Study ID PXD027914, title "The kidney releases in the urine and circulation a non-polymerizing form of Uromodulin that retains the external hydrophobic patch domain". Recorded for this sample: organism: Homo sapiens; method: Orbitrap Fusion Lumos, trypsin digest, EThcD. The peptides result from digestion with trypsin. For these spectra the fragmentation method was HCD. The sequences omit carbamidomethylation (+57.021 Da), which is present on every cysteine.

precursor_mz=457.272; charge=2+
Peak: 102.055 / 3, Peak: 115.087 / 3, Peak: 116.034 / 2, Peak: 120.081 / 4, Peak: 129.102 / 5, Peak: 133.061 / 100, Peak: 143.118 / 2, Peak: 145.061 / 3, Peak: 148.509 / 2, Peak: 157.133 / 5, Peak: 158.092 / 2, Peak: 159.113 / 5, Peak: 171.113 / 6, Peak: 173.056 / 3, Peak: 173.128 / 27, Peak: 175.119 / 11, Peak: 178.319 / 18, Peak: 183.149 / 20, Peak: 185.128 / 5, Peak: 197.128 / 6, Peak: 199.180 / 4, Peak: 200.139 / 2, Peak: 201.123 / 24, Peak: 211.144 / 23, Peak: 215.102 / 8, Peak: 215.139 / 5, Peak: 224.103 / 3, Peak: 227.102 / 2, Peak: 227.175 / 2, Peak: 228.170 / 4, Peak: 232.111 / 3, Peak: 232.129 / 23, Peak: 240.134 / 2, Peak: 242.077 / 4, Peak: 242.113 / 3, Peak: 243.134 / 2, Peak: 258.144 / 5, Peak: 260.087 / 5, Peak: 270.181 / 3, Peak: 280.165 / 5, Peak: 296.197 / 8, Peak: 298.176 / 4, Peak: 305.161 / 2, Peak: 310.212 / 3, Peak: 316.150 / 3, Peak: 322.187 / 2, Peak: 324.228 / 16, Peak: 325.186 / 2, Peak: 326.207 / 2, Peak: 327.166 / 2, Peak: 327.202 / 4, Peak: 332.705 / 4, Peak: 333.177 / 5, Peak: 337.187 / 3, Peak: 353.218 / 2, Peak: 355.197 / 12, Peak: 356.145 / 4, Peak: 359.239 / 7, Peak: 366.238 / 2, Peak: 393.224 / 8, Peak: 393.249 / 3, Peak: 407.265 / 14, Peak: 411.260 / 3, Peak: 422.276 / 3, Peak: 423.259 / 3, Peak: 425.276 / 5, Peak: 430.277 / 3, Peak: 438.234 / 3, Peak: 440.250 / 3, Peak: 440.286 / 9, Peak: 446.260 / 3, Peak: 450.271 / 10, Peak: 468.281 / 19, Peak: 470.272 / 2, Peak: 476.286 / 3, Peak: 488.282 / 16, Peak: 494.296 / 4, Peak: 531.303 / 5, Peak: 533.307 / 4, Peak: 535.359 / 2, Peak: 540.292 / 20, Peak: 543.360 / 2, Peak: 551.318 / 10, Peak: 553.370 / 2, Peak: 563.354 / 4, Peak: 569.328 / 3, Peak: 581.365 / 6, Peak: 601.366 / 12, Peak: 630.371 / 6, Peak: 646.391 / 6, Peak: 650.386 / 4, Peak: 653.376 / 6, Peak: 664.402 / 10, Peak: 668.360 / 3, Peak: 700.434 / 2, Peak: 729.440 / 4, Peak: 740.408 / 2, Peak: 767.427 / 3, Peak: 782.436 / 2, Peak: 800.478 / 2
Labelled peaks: 116.034 is y1-NH3 | 133.061 is y1 | 143.118 is a2 | 171.113 is b2 | 215.102 is y2-NH3 | 224.103 is int GSP-H2O | 232.129 is y2 | 240.134 is b3-H2O | 242.113 is int GSP | 258.144 is b3 | 280.165 is int SPI-H2O | 298.176 is int SPI | 316.150 is y3-NH3 | 324.228 is int PIL | 327.202 is a4 | 333.177 is y3 | 337.187 is b4-H2O | 355.197 is b4 | 411.260 is int SPIL | 425.276 is int PILT | 440.286 is a5 | 446.260 is y4 | 450.271 is b5-H2O | 468.281 is b5 | 553.370 is a6 | 563.354 is b6-H2O | 581.365 is b6 | 664.402 is b7-H2O | 782.436 is y8-H2O
Ranked matches:
  LGSPILTVN, 99%
Mods: none | Calculated monoisotopic mass: 912.5280 Da | Intensity explained: 40% | Precursor neutral mass: 912.529 Da | Order taken from the database: L1-G2
Probable co-eluting peptide: AKLPEEVIEALR [z=3] - 175.119 is y1 | 200.139 is b2 | 359.239 is y3 | 488.282 is y4 | 601.366 is y5 | 668.360 is b6 | 700.434 is y6 | 767.427 is b7